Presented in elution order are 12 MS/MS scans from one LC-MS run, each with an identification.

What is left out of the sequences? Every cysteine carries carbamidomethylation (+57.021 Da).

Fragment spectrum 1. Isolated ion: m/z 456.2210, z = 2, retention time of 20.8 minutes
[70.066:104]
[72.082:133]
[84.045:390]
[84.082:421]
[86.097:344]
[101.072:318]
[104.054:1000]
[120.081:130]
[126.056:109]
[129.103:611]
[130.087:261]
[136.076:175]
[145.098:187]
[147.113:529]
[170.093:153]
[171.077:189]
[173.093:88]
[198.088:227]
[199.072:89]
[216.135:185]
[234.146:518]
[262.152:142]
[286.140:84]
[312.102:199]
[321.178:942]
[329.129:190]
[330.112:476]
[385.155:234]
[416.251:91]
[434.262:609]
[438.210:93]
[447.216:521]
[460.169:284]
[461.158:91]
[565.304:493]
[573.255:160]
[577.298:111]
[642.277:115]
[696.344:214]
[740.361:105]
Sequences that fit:
1. QSMMLSSK - firm, 99%
PTMs: none
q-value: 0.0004
Assignments: 147.113 -> y1; 234.146 -> y2; 321.178 -> y3; 434.262 -> y4; 565.304 -> y5; 696.344 -> y6; 129.103 -> y1-H2O; 130.087 -> y1-NH3; 216.135 -> y2-H2O; 416.251 -> y4-H2O; 198.088 -> b2-H2O; 199.072 -> b2-NH3; 329.129 -> b3-H2O; 330.112 -> b3-NH3; 460.169 -> b4-H2O; 461.158 -> b4-NH3; 573.255 -> b5-H2O; 101.072 -> a1; 447.216 -> p-H2O++; 84.045 -> Q-NH3 immonium; 84.082 -> K-NH3 immonium; 86.097 -> L/I immonium; 104.054 -> M immonium

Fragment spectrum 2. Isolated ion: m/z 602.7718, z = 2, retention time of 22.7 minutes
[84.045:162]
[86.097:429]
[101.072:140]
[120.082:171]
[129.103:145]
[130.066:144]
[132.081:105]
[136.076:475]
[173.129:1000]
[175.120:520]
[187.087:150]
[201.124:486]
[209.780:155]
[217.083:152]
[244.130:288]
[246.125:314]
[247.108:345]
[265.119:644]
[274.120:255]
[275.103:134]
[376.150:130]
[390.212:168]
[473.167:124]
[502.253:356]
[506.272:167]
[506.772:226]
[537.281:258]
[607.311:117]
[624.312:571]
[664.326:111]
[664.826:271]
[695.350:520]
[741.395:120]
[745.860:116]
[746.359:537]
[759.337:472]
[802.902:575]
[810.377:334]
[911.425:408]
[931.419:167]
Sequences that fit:
1. EYTDASFTNR via the M+1 peak - good, 90%
PTMs: none
Assignments: 175.120 -> y1; 390.212 -> y3; 537.281 -> y4; 624.312 -> y5; 695.350 -> y6; 810.377 -> y7; 911.425 -> y8; 275.103 -> b2-H2O; 376.150 -> b3-H2O; 265.119 -> a2; 84.045 -> E-H2O immonium; 120.082 -> F immonium; 136.076 -> Y immonium

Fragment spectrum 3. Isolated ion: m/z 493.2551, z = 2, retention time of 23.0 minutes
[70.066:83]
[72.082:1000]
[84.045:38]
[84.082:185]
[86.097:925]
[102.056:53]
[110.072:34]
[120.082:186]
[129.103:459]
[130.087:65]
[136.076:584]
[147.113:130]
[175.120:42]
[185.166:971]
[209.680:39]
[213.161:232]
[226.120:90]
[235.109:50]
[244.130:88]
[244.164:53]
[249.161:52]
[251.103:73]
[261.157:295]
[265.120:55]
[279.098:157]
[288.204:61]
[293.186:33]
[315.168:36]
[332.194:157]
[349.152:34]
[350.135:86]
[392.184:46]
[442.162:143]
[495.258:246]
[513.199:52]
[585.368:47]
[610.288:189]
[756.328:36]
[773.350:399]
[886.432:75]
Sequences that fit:
1. VLYDYANK - firm, 99%
PTMs: none
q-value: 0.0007
Assignments: 147.113 -> y1; 261.157 -> y2; 332.194 -> y3; 495.258 -> y4; 610.288 -> y5; 773.350 -> y6; 886.432 -> y7; 213.161 -> b2; 129.103 -> y1-H2O; 130.087 -> y1-NH3; 244.130 -> y2-NH3; 315.168 -> y3-NH3; 756.328 -> y6-NH3; 185.166 -> a2; 235.109 -> YA internal; 251.103 -> YD-CO internal; 279.098 -> YD internal; 349.152 -> YAN internal; 350.135 -> DYA internal; 392.184 -> LYD internal; 442.162 -> YDY internal; 513.199 -> YDYA internal; 72.082 -> V immonium; 84.082 -> K-NH3 immonium; 86.097 -> L/I immonium; 136.076 -> Y immonium

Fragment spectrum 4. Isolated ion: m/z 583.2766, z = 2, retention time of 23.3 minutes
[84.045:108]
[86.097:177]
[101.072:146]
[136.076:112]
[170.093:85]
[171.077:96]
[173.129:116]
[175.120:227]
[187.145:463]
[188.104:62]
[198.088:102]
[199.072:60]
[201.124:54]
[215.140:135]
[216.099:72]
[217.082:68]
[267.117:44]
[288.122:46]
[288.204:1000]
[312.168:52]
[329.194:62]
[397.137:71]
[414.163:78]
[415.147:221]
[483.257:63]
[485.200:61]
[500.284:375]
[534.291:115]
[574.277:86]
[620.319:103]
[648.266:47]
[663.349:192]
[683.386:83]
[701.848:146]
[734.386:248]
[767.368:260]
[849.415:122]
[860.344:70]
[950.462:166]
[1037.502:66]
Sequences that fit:
1. QSTDAYPDLR - good, 90%
PTMs: none
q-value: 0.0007
Assignments: 175.120 -> y1; 288.204 -> y2; 500.284 -> y4; 663.349 -> y5; 734.386 -> y6; 849.415 -> y7; 950.462 -> y8; 1037.502 -> y9; 216.099 -> b2; 483.257 -> y4-NH3; 198.088 -> b2-H2O; 199.072 -> b2-NH3; 414.163 -> b4-H2O; 415.147 -> b4-NH3; 485.200 -> b5-H2O; 648.266 -> b6-H2O; 860.344 -> b8-H2O; 101.072 -> a1; 188.104 -> a2; 574.277 -> p-H2O++; 217.082 -> TD internal; 288.122 -> TDA internal; 84.045 -> Q-NH3 immonium; 86.097 -> L/I immonium; 136.076 -> Y immonium

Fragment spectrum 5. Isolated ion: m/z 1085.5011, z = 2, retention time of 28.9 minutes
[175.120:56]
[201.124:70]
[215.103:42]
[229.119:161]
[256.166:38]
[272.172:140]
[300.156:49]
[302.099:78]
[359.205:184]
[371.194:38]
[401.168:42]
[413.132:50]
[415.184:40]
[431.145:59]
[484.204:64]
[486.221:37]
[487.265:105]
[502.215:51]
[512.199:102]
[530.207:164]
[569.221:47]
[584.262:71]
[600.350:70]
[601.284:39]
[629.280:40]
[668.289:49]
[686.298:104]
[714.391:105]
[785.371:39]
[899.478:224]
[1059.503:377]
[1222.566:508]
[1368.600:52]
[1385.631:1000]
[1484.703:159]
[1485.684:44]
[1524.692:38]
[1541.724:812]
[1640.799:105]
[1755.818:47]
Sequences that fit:
1. VEADDVGVYYCGQNLQSPR - firm, 99%
PTMs: only the fixed ones
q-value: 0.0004
Assignments: 175.120 -> y1; 272.172 -> y2; 359.205 -> y3; 487.265 -> y4; 600.350 -> y5; 714.391 -> y6; 899.478 -> y8; 1059.503 -> y9; 1222.566 -> y10; 1385.631 -> y11; 1484.703 -> y12; 1541.724 -> y13; 1640.799 -> y14; 1755.818 -> y15; 229.119 -> b2; 300.156 -> b3; 415.184 -> b4; 530.207 -> b5; 629.280 -> b6; 686.298 -> b7; 785.371 -> b8; 1368.600 -> y11-NH3; 1524.692 -> y13-NH3; 512.199 -> b5-H2O; 668.289 -> b7-H2O; 201.124 -> a2; 502.215 -> a5; 601.284 -> a6; 215.103 -> DV internal; 256.166 -> VGV internal; 302.099 -> ADD internal; 371.194 -> DVGV internal; 401.168 -> ADDV internal; 431.145 -> EADD internal

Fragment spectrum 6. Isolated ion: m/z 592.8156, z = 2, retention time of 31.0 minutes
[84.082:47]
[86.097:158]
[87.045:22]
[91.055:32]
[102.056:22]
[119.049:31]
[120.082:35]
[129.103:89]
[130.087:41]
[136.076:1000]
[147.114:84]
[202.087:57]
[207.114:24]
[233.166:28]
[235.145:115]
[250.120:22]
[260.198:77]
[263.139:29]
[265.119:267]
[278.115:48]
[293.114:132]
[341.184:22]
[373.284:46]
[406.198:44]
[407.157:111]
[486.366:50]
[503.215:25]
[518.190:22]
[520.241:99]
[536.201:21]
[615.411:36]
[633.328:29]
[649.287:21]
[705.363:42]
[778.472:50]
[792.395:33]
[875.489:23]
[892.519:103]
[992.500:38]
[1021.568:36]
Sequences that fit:
1. YENYELILK - firm, 99%
PTMs: none
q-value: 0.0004
Assignments: 147.114 -> y1; 260.198 -> y2; 373.284 -> y3; 486.366 -> y4; 615.411 -> y5; 778.472 -> y6; 892.519 -> y7; 1021.568 -> y8; 293.114 -> b2; 407.157 -> b3; 129.103 -> y1-H2O; 130.087 -> y1-NH3; 875.489 -> y7-NH3; 265.119 -> a2; 250.120 -> NY-CO internal; 278.115 -> NY internal; 406.198 -> YEL internal; 520.241 -> NYEL internal; 536.201 -> ENYE internal; 84.082 -> K-NH3 immonium; 86.097 -> L/I immonium; 102.056 -> E immonium; 136.076 -> Y immonium

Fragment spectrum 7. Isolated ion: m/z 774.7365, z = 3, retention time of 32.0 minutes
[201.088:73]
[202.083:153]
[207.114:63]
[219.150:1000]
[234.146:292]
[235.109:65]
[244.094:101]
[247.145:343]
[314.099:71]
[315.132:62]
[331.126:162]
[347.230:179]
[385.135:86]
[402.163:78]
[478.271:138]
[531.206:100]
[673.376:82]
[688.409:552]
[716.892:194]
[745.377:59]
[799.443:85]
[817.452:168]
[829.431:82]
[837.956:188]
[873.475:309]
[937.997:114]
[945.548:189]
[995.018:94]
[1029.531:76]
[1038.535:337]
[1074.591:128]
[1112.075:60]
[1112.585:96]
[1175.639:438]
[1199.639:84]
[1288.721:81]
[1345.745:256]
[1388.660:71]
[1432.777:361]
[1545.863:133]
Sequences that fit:
1. VFSNEAELSGITEKEPLMLSK - firm, 99%
PTMs: none
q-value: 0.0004
Assignments: 234.146 -> y2; 347.230 -> y3; 478.271 -> y4; 688.409 -> y6; 817.452 -> y7; 945.548 -> y8; 1074.591 -> y9; 1175.639 -> y10; 1288.721 -> y11; 1345.745 -> y12; 673.376 -> y12++; 1432.777 -> y13; 716.892 -> y13++; 1545.863 -> y14; 837.956 -> y15++; 873.475 -> y16++; 937.997 -> y17++; 995.018 -> y18++; 1038.535 -> y19++; 1112.075 -> y20++; 247.145 -> b2; 799.443 -> y7-H2O; 1029.531 -> y19-H2O++; 219.150 -> a2; 201.088 -> EA internal; 202.083 -> SN internal; 207.114 -> FS-CO internal; 235.109 -> FS internal; 244.094 -> NE internal; 315.132 -> NEA internal; 331.126 -> SNE internal; 402.163 -> SNEA internal; 1112.585 -> y20++ isotope

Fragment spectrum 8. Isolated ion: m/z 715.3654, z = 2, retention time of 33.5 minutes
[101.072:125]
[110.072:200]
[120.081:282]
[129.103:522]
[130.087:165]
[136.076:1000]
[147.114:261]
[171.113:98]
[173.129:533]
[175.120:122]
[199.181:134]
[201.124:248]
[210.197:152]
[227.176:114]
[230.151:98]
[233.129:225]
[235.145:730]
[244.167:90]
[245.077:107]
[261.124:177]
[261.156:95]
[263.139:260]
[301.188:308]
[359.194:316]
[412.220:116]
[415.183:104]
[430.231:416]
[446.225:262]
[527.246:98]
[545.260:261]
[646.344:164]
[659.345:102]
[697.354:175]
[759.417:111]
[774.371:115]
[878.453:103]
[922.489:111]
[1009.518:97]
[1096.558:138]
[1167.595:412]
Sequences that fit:
1. YVASSYLSLSPDK - firm, 99%
PTMs: none
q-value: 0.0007
Assignments: 147.114 -> y1; 359.194 -> y3; 446.225 -> y4; 646.344 -> y6; 759.417 -> y7; 922.489 -> y8; 1009.518 -> y9; 1096.558 -> y10; 1167.595 -> y11; 263.139 -> b2; 129.103 -> y1-H2O; 130.087 -> y1-NH3; 235.145 -> a2; 171.113 -> VA internal; 173.129 -> LS-CO internal; 201.124 -> LS internal; 136.076 -> Y immonium

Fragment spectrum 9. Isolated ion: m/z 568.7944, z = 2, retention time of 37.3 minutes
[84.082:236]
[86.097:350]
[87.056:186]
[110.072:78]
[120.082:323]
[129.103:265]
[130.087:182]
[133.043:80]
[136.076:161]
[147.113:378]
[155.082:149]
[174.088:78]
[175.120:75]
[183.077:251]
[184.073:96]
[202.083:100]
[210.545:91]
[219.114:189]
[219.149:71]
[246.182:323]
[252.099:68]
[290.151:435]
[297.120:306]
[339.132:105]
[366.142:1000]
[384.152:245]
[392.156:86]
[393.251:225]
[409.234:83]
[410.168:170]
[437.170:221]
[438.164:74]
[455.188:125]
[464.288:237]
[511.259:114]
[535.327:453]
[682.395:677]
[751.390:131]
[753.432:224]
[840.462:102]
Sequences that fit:
1. (-17.03)-QANSAFAAFVK - firm, 99%
PTMs: cyclisation to pyroglutamate on the N-terminus
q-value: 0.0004
Assignments: 147.113 -> y1; 246.182 -> y2; 393.251 -> y3; 464.288 -> y4; 535.327 -> y5; 682.395 -> y6; 753.432 -> y7; 840.462 -> y8; 183.077 -> b2; 297.120 -> b3; 384.152 -> b4; 455.188 -> b5; 129.103 -> y1-H2O; 130.087 -> y1-NH3; 366.142 -> b4-H2O; 438.164 -> b5-NH3; 155.082 -> a2; 174.088 -> NS-CO internal; 184.073 -> NS-H2O internal; 202.083 -> NS internal; 219.114 -> AF internal; 290.151 -> AFA internal; 84.082 -> K-NH3 immonium; 87.056 -> N immonium; 120.082 -> F immonium

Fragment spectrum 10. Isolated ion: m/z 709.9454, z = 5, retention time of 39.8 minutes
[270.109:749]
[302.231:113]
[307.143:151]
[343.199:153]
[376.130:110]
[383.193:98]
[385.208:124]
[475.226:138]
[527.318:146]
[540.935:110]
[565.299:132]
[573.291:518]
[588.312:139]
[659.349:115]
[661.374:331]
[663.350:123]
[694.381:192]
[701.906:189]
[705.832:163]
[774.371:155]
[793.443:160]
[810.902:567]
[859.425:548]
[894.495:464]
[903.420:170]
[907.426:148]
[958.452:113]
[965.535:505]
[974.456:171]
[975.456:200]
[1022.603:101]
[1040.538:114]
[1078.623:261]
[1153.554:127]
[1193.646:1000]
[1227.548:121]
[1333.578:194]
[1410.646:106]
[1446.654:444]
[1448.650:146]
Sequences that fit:
1. SQCLSEVERDELPGDLPPLAADFVEDKEVCK - good, 90%
PTMs: only the fixed ones
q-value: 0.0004
Assignments: 307.143 -> y2; 663.350 -> y5; 907.426 -> y7; 1153.554 -> y9; 1410.646 -> y12; 705.832 -> y12++; 810.902 -> y14++; 540.935 -> y14+++; 859.425 -> y15++; 573.291 -> y15+++; 376.130 -> b3; 1333.578 -> b11; 1446.654 -> b12; 270.109 -> PGD internal; 383.193 -> LPGD internal; 565.299 -> PPLAAD internal
Apparently also in the isolation window: VKDLATVYVDAVK/2 at m/z 710.91, with 343.199 -> b3; 527.318 -> b5; 694.381 -> y6; 793.443 -> y7; 894.495 -> y8; 965.535 -> y9; 1193.646 -> y11

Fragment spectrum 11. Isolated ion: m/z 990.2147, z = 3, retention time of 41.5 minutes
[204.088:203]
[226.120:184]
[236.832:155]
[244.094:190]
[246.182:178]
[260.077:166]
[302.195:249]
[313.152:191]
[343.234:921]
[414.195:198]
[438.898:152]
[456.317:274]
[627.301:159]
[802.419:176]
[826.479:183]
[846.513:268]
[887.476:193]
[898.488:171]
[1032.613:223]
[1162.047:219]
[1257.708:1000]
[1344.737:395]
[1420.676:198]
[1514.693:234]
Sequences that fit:
1. AVDQSVLLMKPEAELSPQSVYNLLPVK - good, 90%
PTMs: none
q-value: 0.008
Assignments: 246.182 -> y2; 343.234 -> y3; 456.317 -> y4; 846.513 -> y7; 1032.613 -> y9; 1257.708 -> y11; 1344.737 -> y12; 414.195 -> b4; 826.479 -> b8; 226.120 -> PQ internal; 244.094 -> DQ internal; 313.152 -> SPQ internal; 627.301 -> PEAELS internal

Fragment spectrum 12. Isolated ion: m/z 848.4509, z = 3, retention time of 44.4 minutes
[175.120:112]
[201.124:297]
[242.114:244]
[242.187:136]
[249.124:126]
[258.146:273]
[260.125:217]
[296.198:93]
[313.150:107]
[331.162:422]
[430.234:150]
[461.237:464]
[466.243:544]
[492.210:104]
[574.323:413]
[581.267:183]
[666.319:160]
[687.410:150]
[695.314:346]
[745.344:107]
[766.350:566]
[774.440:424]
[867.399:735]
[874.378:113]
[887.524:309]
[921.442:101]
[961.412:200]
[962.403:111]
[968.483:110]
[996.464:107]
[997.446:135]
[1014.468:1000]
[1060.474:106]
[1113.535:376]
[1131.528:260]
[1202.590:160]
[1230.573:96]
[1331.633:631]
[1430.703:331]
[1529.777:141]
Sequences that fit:
1. STAAVSTYTGIFTDQLLSILKGEQ - good, 90%
PTMs: none
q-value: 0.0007
Assignments: 461.237 -> y4; 574.323 -> y5; 687.410 -> y6; 774.440 -> y7; 887.524 -> y8; 260.125 -> b3; 331.162 -> b4; 430.234 -> b5; 242.114 -> b3-H2O; 313.150 -> b4-H2O; 921.442 -> b10-H2O; 492.210 -> FTDQ internal
Apparently also in the isolation window: SLGISPFHEYAEVVFTANDSGFR/3 at m/z 848.41, with 175.120 -> y1; 201.124 -> b2; 258.146 -> b3; 466.243 -> y4; 581.267 -> y5; 695.314 -> y6; 766.350 -> y7; 867.399 -> y8; 968.483 -> b9; 1014.468 -> y9; 1113.535 -> y10; 1202.590 -> b11; 1331.633 -> b12; 1430.703 -> b13; 1529.777 -> b14

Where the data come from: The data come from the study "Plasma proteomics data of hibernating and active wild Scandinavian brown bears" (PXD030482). Derived from Ursus arctos arctos. Plasma proteomics of wild subadult Scandinavian brown bears sampled during hibernation (winter) and in the active state (summer). Paired winter and summer samples from the same bears allow identification of proteins linked to hibernation physiology. The sample: material: blood plasma (EDTA); extract: 50K MWCO filter permeate. Digest: trypsin. Mass spectrometer: Q Exactive HF. Fragmentation method: HCD.